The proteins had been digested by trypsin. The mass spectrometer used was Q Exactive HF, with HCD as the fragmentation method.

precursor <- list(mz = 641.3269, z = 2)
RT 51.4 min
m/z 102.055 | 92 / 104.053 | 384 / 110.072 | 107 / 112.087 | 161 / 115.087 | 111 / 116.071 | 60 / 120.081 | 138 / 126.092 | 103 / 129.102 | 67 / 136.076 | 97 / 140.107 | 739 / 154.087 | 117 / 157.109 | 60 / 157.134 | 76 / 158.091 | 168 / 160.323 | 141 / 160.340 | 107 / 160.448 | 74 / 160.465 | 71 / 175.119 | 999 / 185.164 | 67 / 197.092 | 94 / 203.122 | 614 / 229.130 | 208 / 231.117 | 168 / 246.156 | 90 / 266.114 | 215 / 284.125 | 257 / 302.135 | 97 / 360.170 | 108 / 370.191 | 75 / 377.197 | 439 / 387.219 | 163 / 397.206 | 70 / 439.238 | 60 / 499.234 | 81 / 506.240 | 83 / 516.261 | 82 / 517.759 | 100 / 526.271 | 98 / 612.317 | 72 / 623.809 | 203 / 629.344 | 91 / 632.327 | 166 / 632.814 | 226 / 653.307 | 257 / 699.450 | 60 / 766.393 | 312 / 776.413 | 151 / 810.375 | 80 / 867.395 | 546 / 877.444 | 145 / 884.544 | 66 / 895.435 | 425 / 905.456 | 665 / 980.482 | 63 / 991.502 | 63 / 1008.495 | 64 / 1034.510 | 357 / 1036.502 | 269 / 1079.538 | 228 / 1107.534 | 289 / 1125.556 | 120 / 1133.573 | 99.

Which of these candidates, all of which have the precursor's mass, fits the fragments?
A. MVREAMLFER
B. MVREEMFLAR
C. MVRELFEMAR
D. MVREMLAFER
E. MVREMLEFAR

Candidate C.

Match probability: 99%
Explained peaks: 175.119 is y1, 246.156 is y2, 377.197 is y3, 506.240 is y4, 653.307 is y5, 766.393 is y6, 895.435 is y7, 526.271 is y8++, 231.117 is b2, 387.219 is b3, 516.261 is b4, 629.344 is b5, 776.413 is b6, 905.456 is b7, 1036.502 is b8, 1107.534 is b9, 157.109 is y1-H2O, 158.091 is y1-NH3, 229.130 is y2-NH3, 360.170 is y3-NH3, 1034.510 is y8-NH3, 517.759 is y8-NH3++, 1133.573 is y9-NH3, 370.191 is b3-NH3, 499.234 is b4-NH3, 612.317 is b5-NH3, 203.122 is a2, 1008.495 is a8, 1079.538 is a9, 632.327 is precursor-H2O++, 632.814 is precursor-NH3++, 102.055 is imm. E, 104.053 is imm. M, 112.087 is imm. R-NH3, 120.081 is imm. F